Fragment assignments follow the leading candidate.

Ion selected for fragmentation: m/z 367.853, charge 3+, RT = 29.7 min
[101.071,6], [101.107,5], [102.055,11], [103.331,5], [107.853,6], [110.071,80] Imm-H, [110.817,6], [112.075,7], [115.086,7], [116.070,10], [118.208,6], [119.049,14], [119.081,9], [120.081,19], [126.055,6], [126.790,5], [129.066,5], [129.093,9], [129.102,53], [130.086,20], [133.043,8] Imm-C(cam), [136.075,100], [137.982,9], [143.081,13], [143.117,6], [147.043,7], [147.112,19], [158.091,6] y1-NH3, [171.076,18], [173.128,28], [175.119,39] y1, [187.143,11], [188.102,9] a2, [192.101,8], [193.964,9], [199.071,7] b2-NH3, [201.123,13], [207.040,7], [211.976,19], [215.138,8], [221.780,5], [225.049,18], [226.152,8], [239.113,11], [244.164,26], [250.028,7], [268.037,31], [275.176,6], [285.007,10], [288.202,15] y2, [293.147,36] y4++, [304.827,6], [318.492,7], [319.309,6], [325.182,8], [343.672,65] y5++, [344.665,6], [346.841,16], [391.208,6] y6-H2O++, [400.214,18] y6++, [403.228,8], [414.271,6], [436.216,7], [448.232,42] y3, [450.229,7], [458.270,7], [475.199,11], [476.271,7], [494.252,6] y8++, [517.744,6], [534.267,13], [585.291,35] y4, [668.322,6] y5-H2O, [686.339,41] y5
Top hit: NTSITHC(cam)LR (confidence 99%)
Modified residues: carbamidomethylation on C7 | Chemical formula: C44H76N16O15S | Theoretical neutral mass: 1100.5397 Da | Matched intensity: 36% | Bond coverage: 7 of 8 | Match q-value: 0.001 | Observed mass: 1100.537 Da | Termini: one end was not made by the enzyme | Residues the ladder does not order: T2-S3

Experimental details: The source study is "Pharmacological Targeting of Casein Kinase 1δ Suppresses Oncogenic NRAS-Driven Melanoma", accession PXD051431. The origin of the sample is Homo sapiens. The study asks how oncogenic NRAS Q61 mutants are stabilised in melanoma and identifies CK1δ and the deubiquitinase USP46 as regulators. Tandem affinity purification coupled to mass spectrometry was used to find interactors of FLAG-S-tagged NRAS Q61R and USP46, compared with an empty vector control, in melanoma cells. Sample details: material: cells; treatment: bait: FLAG-S-USP46; extract: tandem affinity purification (anti-FLAG then S-protein). The protein sample was treated with trypsin for digestion. Instrument: Q Exactive, HCD.